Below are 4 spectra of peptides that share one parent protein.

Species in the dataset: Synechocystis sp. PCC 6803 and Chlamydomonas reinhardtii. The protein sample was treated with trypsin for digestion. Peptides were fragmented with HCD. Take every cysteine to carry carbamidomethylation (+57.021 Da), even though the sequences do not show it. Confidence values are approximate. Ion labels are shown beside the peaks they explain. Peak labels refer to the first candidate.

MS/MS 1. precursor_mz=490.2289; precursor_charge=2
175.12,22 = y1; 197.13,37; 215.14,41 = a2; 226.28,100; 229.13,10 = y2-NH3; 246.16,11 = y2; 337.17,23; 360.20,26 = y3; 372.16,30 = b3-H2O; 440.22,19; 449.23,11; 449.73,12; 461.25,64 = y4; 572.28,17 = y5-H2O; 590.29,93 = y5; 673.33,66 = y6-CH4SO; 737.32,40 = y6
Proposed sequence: EIM(ox)ETNAR, 0.99

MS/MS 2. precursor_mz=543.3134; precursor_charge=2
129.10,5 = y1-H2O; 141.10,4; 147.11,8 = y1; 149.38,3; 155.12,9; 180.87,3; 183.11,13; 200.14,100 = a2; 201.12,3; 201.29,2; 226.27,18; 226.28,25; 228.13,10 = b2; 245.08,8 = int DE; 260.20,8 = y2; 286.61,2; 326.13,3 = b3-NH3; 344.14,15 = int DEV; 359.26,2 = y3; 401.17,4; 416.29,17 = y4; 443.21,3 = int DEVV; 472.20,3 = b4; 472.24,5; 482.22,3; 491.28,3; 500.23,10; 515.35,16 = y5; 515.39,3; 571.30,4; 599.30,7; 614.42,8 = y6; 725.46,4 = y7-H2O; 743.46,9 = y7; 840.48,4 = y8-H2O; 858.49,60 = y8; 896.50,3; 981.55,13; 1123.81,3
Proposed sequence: NIDEVVGVLK, 0.99

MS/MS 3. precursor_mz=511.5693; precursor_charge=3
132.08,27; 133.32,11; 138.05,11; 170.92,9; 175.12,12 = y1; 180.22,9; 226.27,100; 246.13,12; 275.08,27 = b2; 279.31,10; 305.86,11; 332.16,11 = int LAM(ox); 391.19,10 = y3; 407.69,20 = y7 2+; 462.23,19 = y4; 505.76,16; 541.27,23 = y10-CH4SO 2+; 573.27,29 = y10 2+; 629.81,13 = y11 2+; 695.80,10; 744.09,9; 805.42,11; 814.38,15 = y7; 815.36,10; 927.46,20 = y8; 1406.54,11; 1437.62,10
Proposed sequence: NCLAM(ox)LTNHATDR, 0.99

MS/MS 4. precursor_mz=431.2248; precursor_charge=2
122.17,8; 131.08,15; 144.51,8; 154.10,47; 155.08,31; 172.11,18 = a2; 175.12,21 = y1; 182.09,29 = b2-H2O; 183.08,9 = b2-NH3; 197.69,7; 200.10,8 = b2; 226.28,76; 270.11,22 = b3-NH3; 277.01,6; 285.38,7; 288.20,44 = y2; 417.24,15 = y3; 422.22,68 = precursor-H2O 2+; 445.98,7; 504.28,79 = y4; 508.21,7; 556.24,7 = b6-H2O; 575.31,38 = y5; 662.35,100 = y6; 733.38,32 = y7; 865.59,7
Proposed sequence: QASASEIR, 0.99

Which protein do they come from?
Coatomer subunit beta (CHLRE_04g217921v5, A0A2K3DTG4, Chlamydomonas reinhardtii).

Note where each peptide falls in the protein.
QASASEIR (18-25), NCLAMLTNHATDR (192-204), NIDEVVGVLK (350-359), EIMETNAR (423-430).

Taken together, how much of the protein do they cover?
39 out of 966 residues (4%).